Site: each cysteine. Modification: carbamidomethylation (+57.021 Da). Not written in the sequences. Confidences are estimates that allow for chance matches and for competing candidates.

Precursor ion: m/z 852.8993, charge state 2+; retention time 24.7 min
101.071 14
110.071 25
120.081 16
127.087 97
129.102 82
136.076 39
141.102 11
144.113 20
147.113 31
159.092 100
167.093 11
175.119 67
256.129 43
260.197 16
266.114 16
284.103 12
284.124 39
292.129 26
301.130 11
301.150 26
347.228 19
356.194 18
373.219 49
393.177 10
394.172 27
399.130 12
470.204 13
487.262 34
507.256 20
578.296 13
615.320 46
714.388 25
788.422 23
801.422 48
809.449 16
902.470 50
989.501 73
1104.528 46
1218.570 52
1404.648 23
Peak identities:
175.119 y1
373.219 y3
487.262 y4
615.320 y5
714.388 y6
801.422 y7
902.470 y8
989.501 y9
1104.528 y10
1218.570 y11
1404.648 y12
301.150 b2
356.194 y3-NH3
284.124 b2-NH3
470.204 b3-NH3
144.113 a1
301.130 internal WN
101.071 Q immonium
159.092 W immonium
Peptide candidates:
1) (carb)-KEWNDSTSVQNPTR - near certain, 99%
PTMs: carbamylation on the N-terminus
Calculated mass: 1703.7863 Da
Mass error: -1.3 ppm
Bond coverage: 11 of 13
Protein's organism: Homo sapiens
Measured neutral mass: 1703.784 Da
Order taken from the database: K1-E2, P12-T13

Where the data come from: Organism: Homo sapiens. Recorded for this sample: clinical group: histologically normal; time: adult; material: CD4+ T cells; extract: SDS-PAGE gel protein fractionation; method: gel fractionation, LTQ Orbitrap Velos; fraction: 35. Peptides were produced with trypsin as the protease. The peptide ions were fragmented by HCD.